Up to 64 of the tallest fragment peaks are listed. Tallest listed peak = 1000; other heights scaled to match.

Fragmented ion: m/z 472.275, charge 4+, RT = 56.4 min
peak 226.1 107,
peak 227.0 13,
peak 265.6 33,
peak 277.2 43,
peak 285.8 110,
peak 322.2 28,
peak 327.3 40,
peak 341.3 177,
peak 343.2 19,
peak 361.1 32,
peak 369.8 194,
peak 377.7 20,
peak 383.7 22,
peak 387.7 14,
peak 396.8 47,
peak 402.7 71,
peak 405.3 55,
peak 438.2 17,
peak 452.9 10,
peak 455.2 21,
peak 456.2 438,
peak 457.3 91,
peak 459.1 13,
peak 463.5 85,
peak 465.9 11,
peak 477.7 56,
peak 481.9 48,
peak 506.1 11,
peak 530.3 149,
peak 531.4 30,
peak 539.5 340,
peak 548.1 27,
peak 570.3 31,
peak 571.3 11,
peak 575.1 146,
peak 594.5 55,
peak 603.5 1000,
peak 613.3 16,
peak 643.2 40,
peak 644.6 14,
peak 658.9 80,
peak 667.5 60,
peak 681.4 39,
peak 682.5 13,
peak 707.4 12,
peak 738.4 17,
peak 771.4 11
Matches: none found
Observed mass: 1885.071 Da

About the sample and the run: The sample was sourced from Homo sapiens. Proteins were digested with trypsin. The instrument was LTQ Orbitrap, and the fragmentation method was CID. MS2 resolution: low (0.5 m/z tolerance).